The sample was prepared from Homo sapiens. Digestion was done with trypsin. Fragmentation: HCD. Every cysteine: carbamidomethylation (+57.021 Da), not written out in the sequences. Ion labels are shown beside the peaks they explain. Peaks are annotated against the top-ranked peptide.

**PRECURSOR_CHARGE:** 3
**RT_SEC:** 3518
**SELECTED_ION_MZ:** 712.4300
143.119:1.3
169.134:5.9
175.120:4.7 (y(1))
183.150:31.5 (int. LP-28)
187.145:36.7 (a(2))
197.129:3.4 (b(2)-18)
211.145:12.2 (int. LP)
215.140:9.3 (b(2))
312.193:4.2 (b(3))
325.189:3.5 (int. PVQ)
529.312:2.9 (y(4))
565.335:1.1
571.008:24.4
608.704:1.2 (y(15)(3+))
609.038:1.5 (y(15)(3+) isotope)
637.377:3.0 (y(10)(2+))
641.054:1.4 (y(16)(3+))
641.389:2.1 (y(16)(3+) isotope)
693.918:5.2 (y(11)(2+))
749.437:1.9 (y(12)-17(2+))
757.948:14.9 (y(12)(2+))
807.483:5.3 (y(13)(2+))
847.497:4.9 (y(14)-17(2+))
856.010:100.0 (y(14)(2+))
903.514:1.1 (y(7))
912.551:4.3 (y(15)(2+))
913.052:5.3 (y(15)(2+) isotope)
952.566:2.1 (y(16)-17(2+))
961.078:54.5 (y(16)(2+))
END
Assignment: TLPIPVQITLRFNLPKER (90%)
Modified residues: none
Formula: C99H167N27O25
Calculated mass: 2134.2626 Da
Precursor error: +2.6 ppm
Matched intensity: 91%
Bond coverage: 10 of 17
Measured neutral mass: 2134.268 Da
Order taken from the database: T1-L2, T9-R11, F12-L14, P15-E17